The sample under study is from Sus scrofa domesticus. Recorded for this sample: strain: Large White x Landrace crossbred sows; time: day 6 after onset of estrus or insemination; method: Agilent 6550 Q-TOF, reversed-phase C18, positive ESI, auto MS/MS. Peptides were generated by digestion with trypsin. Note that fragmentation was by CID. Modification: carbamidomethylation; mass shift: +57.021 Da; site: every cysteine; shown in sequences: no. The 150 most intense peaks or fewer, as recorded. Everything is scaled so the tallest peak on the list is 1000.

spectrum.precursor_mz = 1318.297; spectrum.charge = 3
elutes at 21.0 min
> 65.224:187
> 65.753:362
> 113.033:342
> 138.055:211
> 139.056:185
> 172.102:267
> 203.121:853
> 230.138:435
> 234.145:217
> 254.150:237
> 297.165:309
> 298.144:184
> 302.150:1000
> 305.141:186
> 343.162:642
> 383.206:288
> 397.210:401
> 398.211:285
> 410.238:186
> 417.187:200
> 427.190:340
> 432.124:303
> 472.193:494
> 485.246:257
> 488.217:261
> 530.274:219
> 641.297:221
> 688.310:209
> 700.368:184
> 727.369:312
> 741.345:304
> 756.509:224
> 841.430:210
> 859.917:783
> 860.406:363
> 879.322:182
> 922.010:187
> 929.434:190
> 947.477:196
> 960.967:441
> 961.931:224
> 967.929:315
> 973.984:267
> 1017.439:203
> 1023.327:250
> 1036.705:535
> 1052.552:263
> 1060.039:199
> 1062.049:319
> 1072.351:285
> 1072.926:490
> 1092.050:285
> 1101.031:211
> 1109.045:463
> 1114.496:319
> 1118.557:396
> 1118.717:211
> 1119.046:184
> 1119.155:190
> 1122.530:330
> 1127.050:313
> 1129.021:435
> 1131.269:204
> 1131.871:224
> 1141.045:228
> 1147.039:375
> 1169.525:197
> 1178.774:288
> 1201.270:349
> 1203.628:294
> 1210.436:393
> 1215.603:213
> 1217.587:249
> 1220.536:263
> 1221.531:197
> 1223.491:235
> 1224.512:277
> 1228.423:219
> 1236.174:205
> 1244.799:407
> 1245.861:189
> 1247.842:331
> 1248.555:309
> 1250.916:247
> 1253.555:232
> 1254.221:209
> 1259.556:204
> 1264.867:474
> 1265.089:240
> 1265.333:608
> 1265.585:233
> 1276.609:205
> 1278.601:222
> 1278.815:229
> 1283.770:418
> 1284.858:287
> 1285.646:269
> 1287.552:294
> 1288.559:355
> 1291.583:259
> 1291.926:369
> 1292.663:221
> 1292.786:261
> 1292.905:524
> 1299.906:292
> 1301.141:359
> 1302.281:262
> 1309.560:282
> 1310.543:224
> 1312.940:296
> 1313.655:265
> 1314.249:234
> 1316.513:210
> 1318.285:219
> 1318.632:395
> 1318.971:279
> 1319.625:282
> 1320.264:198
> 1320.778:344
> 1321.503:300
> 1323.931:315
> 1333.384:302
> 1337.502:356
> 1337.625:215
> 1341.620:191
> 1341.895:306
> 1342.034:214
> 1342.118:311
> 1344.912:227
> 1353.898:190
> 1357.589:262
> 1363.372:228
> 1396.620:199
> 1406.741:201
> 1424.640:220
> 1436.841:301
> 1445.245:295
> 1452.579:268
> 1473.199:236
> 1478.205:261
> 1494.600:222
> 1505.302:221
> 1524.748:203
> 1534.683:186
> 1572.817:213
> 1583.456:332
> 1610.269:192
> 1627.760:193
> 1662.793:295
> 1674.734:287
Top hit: VMAVDALASSHPLTTPAEEVNTPAQISEM[Oxidation]FDSISYSK, 0.60; or anything else, 0.40
Peak labels: 203.12 a2; 234.15 y2; 302.15 b3; 383.21 b4-H2O; 397.21 y3; 700.37 b7; 859.92 y15 2+; 929.43 y8-NH3; 960.97 b19 2+; 1109.05 b22-H2O 2+; 1292.66 b13; 1309.56 y11; 1313.66 b26-H2O 2+